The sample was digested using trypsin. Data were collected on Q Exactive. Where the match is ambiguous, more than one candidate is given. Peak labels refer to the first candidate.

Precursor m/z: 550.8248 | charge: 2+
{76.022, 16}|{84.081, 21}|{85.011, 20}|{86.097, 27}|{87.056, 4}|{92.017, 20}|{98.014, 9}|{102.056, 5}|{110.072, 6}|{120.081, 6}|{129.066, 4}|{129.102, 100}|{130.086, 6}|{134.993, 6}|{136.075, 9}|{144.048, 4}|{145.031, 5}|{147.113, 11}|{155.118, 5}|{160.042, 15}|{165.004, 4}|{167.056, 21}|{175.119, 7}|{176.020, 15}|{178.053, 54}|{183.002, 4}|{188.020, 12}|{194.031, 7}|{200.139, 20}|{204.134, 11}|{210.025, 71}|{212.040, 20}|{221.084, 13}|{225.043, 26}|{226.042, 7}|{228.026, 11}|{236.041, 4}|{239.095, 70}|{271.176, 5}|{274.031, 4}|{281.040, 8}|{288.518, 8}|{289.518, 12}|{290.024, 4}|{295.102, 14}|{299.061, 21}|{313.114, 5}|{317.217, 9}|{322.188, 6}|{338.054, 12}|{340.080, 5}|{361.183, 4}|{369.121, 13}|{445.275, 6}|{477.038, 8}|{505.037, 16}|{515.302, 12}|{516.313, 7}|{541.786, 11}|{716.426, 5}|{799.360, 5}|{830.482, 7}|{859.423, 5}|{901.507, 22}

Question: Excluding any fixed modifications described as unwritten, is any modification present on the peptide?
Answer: No, none to report.

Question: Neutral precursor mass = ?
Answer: M = (m/z − 1.00728) × 2 = 1099.635 Da.

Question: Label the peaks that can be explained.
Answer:
y1-H2O	129.102
L/I immonium	86.097
y9	901.507
K-NH3 immonium	84.081
b2	200.139
y10^2+	515.302
y2	204.134
y1	147.113
y3	317.217
y5	516.313
y1-NH3	130.086
y4	445.275
y7	716.426
b3	271.176
N immonium	87.056

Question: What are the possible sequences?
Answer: AKANSLAQLGK (very high, 99%)

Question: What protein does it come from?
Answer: Fructose-bisphosphate aldolase (LOC104217906, A0A1U7VNL8, Nicotiana sylvestris), residues 367 to 377 (not unique: other genes encoding it, 10).

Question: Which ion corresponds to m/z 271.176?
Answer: It is b3 at m/z 271.176: the first 3 residues (AKA), charge 1+.

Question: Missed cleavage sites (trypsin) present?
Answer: 1 missed, following K2.